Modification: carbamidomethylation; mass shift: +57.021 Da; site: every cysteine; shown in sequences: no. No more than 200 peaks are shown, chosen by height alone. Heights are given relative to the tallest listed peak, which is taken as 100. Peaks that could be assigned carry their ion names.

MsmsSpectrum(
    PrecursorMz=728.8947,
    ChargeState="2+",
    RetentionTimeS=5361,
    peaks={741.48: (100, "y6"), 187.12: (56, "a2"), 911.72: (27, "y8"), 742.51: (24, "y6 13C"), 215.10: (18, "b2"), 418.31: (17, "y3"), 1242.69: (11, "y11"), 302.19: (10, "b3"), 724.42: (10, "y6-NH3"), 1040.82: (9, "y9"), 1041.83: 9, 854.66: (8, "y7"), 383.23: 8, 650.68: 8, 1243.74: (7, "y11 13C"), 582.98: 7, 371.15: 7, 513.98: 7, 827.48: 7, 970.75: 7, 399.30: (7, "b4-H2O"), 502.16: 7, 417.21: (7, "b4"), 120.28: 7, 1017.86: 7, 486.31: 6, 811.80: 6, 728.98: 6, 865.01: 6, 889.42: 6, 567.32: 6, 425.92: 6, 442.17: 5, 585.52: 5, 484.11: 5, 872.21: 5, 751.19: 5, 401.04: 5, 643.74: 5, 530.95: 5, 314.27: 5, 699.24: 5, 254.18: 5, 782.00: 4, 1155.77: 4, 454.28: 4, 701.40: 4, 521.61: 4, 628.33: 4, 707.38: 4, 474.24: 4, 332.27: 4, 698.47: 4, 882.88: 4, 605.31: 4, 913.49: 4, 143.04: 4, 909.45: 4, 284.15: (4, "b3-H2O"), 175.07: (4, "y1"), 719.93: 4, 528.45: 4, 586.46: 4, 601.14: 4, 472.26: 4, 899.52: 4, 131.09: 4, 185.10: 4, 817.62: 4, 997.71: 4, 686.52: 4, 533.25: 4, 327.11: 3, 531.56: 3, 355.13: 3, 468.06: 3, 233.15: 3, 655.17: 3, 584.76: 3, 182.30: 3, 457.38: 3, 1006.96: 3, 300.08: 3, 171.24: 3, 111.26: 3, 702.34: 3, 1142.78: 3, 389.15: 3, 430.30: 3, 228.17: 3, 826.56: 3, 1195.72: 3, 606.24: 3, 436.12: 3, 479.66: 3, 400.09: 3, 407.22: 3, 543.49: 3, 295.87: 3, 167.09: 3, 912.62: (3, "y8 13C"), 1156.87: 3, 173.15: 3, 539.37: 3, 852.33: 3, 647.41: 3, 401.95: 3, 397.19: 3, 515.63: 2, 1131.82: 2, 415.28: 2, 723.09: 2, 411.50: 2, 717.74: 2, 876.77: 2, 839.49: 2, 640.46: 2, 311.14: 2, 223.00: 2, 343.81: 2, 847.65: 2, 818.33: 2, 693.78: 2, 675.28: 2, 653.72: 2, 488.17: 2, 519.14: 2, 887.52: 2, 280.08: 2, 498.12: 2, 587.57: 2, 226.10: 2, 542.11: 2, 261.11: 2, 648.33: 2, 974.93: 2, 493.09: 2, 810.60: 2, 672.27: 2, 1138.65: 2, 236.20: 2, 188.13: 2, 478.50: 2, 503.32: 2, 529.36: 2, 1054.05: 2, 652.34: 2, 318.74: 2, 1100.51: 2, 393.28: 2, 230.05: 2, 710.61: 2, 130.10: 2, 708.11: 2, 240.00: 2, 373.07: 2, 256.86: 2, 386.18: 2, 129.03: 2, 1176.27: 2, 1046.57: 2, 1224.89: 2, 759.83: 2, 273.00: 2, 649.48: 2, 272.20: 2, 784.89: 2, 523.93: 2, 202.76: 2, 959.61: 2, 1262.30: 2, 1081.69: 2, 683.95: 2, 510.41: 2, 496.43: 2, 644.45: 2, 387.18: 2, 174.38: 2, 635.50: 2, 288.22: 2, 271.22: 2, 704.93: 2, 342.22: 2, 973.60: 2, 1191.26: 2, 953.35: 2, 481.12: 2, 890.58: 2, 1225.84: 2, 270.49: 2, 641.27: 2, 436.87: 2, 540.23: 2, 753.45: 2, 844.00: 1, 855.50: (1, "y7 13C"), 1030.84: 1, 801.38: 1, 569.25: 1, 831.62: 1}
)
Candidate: TLSDEGLPLLGWR, very strong, 99%
Mods: none
Chemical formula: C66H105N17O20
Theoretical neutral mass: 1455.7722 Da
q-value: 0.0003
Measured neutral mass: 1455.775 Da
Order taken from the database: T1-L2, P8-L10, G11-W12

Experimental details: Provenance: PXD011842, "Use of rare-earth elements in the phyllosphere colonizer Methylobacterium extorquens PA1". The sample under study is from Methylorubrum extorquens PA1. Experimental condition: strain: PA1; material: bacterial cells. The proteins were cleaved with trypsin. These are HCD spectra acquired on Orbitrap Fusion. Fragment masses are of low resolution, good to about 0.5 m/z.